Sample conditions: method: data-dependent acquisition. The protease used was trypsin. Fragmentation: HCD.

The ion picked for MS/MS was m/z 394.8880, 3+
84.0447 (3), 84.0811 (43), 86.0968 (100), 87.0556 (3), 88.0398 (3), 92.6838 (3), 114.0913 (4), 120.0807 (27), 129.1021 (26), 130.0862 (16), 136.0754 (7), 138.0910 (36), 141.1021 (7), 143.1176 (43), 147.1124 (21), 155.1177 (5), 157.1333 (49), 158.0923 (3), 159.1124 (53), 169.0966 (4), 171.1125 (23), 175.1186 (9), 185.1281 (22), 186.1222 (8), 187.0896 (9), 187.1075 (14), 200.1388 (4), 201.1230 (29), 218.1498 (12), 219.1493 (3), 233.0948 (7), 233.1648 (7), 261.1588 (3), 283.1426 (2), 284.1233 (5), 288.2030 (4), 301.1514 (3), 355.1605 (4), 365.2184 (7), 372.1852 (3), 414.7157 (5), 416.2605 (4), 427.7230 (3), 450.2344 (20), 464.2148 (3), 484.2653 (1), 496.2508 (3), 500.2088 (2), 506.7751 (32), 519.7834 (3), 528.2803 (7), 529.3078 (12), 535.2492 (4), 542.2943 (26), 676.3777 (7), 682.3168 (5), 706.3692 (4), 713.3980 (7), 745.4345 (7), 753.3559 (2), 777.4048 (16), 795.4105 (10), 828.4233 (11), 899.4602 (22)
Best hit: VALADK(cam)YFAK (probable)
Formula: C56H87N13O15; Precursor error: -1.9 ppm; Stretches of unproven order: none
Identified fragments:
y1+ 147.1124
y2+ 218.1498
y3+ 365.2184
y4+ 528.2803
y5+ 713.3980
y6+ 828.4233
y6++ 414.7157
y7+ 899.4602
y7++ 450.2344
y8++ 506.7751
y9++ 542.2943
b2+ 171.1125
y1-H2O+ 129.1021
y1-NH3+ 130.0862
y2-H2O+ 200.1388
y2-NH3+ 201.1230
a2+ 143.1176
internal-AL-CO 157.1333
internal-AL 185.1281
internal-DK(cam) 301.1514
internal-ADK(cam) 372.1852
internal-DK(cam)Y 464.2148
internal-K(cam)YF 496.2508
internal-ADK(cam)Y 535.2492
Imm-K-NH3 84.0811
Imm-L/I 86.0968
Imm-D 88.0398
Imm-F 120.0807
Imm-Y 136.0754